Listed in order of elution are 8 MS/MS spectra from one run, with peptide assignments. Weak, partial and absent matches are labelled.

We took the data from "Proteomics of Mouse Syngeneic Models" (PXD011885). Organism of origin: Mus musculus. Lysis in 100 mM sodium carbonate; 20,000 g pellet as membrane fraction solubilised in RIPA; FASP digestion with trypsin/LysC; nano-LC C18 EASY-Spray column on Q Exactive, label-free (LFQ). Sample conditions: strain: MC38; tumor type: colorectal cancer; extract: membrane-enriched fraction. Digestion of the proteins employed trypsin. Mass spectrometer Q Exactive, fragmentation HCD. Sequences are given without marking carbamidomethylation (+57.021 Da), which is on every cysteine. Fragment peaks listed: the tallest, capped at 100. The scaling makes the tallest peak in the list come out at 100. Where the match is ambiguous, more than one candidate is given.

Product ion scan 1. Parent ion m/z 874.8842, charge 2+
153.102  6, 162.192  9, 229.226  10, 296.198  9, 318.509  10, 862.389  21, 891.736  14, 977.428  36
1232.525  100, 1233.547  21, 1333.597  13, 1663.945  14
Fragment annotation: 862.389 = y10 | 977.428 = y11 | 1232.525 = y14 | 1333.597 = y15
Best candidate: AGGTETPSAN[Deamidated]GEAGGGESAK [toss-up]

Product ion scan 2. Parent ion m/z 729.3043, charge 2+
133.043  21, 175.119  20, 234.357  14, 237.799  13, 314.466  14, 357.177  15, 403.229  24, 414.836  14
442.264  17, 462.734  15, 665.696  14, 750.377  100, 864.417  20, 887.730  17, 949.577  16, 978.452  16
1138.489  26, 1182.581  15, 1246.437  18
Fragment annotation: 175.119 = y1 | 403.229 = y3 | 750.377 = y6 | 864.417 = y7 | 978.452 = y8 | 1138.489 = y9 | 133.043 = immonium C(cam)
Best candidate: SACCNNPSYIDR isolated at M+1 [near certain]
Matched intensity: 56%

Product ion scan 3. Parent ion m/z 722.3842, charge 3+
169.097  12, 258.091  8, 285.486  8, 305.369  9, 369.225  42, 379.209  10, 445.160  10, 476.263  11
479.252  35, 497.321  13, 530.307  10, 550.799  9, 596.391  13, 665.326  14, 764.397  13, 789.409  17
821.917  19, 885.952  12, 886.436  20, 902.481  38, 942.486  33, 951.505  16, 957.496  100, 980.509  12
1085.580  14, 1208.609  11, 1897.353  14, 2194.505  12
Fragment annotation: 369.225 = y3 | 497.321 = y4 | 596.391 = y5 | 764.397 = y14²⁺ | 821.917 = y15²⁺ | 885.952 = y16²⁺ | 942.486 = y17²⁺ | 169.097 = b2
Best candidate: APILQDCGSLN[Deamidated]GTQIVKPPR [likely]

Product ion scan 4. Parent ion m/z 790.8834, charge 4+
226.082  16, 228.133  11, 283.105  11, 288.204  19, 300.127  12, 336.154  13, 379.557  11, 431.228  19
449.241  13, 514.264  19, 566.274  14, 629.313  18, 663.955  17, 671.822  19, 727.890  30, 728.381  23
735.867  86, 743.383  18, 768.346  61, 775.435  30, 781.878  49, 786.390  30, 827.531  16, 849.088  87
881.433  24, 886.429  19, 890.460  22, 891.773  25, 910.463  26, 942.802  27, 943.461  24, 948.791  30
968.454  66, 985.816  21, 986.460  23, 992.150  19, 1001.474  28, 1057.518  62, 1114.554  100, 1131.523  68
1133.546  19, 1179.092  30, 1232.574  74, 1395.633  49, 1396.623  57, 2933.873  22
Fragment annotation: 288.204 = y2 | 775.435 = y7 | 890.460 = y8 | 514.264 = y9²⁺ | 1114.554 = y10 | 943.461 = y18²⁺ | 629.313 = y18³⁺ | 1057.518 = y20²⁺ | 948.791 = y27³⁺
Best candidate: SVEN[Deamidated]GQSTEILDDLKGSEAASHDGTVTELR isolated at M+1 [likely]; or SVENGQSTEILDDLKGSEAASHDGTVTELR isolated at M+2 [long shot]
A deamidated peptide is hard to tell from a heavier isotope of the unmodified one.

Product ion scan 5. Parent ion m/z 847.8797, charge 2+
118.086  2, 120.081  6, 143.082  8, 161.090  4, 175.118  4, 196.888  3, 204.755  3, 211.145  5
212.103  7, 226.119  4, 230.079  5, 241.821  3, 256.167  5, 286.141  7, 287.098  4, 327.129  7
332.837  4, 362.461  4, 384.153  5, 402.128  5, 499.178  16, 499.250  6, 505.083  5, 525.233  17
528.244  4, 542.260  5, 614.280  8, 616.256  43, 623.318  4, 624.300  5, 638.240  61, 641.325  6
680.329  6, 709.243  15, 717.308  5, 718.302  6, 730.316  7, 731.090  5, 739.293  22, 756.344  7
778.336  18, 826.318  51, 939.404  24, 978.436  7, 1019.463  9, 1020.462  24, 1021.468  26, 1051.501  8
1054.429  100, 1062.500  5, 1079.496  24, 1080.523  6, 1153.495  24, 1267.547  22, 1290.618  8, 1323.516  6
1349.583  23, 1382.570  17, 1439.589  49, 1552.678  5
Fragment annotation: no ion series assigned
Best candidate: unknown

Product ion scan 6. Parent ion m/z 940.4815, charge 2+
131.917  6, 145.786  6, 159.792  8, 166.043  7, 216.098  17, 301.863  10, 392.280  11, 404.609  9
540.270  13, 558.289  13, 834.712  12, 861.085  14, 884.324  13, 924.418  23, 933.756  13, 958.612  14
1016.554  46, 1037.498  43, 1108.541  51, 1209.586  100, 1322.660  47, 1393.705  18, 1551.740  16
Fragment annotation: 924.418 = y8 | 1037.498 = y9 | 1108.541 = y10 | 1209.586 = y11 | 1322.660 = y12 | 1393.705 = y13 | 216.098 = b2 | 558.289 = b6
Best candidate: SQLSAAITALNSESNFAR [very likely]
Matched intensity: 61%

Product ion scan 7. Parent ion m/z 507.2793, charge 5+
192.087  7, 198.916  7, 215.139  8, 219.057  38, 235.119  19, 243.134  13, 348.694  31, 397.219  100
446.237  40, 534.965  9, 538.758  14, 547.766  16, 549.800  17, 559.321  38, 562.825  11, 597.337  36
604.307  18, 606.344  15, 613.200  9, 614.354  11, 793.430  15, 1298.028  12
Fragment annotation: 446.237 = y4 | 559.321 = y5 | 348.694 = y6²⁺ | 793.430 = y7 | 397.219 = y7²⁺ | 547.766 = y10²⁺ | 604.307 = y11²⁺ | 562.825 = b10²⁺ | 606.344 = b11²⁺ | 538.758 = y10-H2O²⁺ | 597.337 = b11-H2O²⁺ | 215.139 = internal EL-CO | 235.119 = internal PH | 243.134 = internal EL
Best candidate: IPSAELRPLFSILEGDPHISSPR isolated at M+1 [very likely]
Matched intensity: 77%

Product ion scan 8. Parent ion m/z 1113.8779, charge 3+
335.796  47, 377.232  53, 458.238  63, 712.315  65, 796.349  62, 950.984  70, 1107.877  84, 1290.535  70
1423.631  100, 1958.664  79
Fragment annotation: 458.238 = y4 | 1423.631 = y12 | 712.315 = y12²⁺
Best candidate: QAEGSLTVYVISEHSSLLPQDMMSYIGPER isolated at M+2 [toss-up]